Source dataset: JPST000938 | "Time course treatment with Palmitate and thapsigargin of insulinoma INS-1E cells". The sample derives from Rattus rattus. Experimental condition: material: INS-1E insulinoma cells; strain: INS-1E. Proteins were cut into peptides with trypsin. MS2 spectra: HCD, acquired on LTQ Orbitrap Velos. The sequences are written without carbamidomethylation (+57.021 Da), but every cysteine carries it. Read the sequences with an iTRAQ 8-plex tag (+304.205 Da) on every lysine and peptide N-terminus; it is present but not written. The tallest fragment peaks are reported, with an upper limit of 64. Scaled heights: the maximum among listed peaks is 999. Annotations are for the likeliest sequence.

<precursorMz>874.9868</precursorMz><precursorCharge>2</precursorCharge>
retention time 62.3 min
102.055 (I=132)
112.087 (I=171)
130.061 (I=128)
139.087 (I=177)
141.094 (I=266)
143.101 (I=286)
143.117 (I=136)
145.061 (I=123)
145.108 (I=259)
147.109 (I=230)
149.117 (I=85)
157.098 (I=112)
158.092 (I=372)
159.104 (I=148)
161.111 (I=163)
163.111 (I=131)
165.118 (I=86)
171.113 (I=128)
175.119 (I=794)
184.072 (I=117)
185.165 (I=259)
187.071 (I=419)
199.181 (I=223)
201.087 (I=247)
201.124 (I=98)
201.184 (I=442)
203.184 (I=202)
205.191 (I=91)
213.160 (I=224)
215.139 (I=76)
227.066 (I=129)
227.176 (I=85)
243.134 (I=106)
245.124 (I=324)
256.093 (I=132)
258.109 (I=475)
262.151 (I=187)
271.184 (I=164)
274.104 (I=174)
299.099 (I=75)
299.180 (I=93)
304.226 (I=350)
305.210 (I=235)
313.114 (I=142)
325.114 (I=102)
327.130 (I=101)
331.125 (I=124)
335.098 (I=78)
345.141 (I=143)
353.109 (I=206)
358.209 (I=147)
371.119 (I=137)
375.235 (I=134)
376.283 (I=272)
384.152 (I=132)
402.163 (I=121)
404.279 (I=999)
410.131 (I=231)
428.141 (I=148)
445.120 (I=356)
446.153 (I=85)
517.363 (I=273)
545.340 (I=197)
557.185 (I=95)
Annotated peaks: E immonium (102.055), R-NH3 immonium (112.087), y1-NH3 (158.092), y1 (175.119), y2-NH3 (245.124), internal-SGE-H2O (256.093), internal-GEA (258.109), y2 (262.151), internal-SGE (274.104), intact tag (305.210), internal-GSGE (331.125), internal-SGEA (345.141), y3-NH3 (358.209), y3 (375.235), a1 (376.283), b1 (404.279), b2 (517.363), y5 (545.340)
Putative peptide: VLIEDGSGEAVLSR - 0.90
Modifications: only the fixed ones | Chemical formula: C68[13C]7H129N20[15N]O26 | Bonds covered: 6 of 13 | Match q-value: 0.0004 | Protein: Complement C3 (C3, P01026) | Protein positions: 291-304 | Residues the ladder does not order: I3-E9, A10-V11